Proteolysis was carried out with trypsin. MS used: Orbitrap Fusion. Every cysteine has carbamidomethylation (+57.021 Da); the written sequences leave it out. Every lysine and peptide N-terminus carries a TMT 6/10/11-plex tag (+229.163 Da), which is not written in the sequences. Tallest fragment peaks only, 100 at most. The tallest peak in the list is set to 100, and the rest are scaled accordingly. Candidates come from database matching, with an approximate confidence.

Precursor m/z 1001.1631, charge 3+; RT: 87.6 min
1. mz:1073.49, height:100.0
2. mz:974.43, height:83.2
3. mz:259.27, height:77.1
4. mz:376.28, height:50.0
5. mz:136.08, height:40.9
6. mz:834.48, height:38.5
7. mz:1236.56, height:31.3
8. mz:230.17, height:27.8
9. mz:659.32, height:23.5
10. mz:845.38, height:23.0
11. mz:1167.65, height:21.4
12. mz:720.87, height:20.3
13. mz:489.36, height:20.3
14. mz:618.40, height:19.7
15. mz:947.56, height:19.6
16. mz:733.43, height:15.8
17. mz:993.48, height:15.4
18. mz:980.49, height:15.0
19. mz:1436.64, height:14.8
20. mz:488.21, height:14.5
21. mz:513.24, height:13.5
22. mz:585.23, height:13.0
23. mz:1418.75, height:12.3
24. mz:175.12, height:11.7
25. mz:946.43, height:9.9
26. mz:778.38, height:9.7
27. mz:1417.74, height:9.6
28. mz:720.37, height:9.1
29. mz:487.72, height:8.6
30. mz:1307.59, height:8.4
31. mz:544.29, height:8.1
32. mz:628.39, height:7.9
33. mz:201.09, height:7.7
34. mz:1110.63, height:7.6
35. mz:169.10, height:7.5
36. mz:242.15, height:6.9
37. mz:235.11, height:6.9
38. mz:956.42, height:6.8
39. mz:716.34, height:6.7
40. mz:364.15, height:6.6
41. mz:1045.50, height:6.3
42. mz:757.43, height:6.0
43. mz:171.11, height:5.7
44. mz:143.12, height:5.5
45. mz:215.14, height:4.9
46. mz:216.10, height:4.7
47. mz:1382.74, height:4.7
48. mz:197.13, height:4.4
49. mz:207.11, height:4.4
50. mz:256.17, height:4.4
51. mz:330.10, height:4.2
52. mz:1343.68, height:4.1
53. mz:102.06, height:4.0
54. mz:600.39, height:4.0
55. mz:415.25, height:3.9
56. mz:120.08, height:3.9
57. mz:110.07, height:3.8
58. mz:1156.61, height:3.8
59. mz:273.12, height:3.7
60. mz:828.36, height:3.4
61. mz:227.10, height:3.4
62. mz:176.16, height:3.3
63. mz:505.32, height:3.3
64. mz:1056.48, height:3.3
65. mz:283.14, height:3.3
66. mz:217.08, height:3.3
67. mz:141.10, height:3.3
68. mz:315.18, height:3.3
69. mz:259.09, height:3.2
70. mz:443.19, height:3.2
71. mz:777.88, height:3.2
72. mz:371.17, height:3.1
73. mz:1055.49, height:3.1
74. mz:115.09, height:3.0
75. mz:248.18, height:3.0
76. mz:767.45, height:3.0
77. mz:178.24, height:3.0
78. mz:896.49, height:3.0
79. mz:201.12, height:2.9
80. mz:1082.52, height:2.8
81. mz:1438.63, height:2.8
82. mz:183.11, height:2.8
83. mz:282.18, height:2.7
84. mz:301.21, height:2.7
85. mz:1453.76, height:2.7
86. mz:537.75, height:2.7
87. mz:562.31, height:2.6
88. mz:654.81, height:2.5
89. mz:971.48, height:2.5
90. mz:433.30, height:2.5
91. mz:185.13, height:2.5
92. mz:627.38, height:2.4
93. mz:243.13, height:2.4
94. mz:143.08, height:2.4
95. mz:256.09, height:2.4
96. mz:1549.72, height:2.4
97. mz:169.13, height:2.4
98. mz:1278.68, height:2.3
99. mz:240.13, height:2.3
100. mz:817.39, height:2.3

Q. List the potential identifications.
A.
* ANENGEEVYAELASQGYITDEIK - 0.90

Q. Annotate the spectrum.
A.
  102.06 Imm-E
  136.08 Imm-Y
  230.17 whole tag
  273.12 int(SQG)
  301.21 b1
  364.15 int(YAE)
  376.28 y1
  415.25 b2
  489.36 y2
  544.29 b3
  600.39 y3-H2O
  618.40 y3
  733.43 y4
  834.48 y5
  947.56 y6
  956.42 b7-NH3
  1055.49 b8-NH3
  1110.63 y7
  1167.65 y8
  1278.68 y9-NH3
  1382.74 y10

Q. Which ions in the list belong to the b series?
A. b1, b2 and b3.

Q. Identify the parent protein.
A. Putative NAD(P)H nitroreductase YodC (yodC, P81102), residues 86 to 108.

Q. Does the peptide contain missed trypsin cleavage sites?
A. No missed cleavages.

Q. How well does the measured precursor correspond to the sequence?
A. The calculated m/z comes out at 1001.1729, for an error of -9.8 ppm.